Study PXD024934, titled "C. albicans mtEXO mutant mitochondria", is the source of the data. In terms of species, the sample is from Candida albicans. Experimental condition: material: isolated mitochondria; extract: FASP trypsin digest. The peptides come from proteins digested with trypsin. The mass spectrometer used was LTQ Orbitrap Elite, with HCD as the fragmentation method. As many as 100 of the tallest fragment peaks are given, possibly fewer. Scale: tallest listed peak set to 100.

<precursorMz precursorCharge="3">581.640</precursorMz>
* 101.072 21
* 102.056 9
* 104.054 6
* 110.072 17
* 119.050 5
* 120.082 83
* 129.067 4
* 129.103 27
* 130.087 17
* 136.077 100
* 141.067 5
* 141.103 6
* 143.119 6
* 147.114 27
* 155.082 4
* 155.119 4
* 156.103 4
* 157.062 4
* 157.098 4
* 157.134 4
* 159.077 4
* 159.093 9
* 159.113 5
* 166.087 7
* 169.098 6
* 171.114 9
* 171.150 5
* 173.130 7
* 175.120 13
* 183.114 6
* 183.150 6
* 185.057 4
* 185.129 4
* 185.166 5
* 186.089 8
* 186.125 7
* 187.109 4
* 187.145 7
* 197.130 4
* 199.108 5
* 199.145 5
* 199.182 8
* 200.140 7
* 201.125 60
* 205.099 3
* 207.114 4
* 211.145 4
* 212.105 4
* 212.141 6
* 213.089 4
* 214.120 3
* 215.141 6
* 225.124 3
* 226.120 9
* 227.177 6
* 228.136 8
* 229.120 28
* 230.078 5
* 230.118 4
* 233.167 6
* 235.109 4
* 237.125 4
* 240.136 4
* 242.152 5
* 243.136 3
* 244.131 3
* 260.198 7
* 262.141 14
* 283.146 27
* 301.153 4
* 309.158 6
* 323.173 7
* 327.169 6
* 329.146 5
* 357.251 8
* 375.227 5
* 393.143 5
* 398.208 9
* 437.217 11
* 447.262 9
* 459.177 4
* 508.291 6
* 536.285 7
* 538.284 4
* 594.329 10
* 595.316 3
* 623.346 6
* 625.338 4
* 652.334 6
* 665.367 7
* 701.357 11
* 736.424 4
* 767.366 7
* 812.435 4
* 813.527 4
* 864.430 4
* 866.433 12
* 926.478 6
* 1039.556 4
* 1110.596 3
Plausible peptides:
* DIIPPQNVVDNYIDK [near certain]
Modifications: none
Calculated monoisotopic mass: 1741.8887 Da
Matched intensity: 41%
Cleavages seen: 9 of 14
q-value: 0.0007
Source protein: Slp2p (SLP2, A0A1D8PIA6)
Protein positions: 243-257
Taxon: Candida albicans
Order not shown by the fragments: D1-I2, P4-V8
Labelled peaks: 136.077 [imm Y] | 201.125 [a2] | 229.120 [b2] | 129.103 [y1-18] | 147.114 [y1] | 101.072 [imm Q] | 130.087 [y1-17] | 262.141 [y2] | 866.433 [y7] | 437.217 [internal-PPQN] | 701.357 [y12(2+)] | 536.285 [internal-PPQNV] | 323.173 [internal-PPQ] | 767.366 [y6] | 652.334 [y5] | 393.143 [internal-DNY] | 329.146 [internal-VDN] | 375.227 [y3] | 538.284 [y4] | 244.131 [y2-18]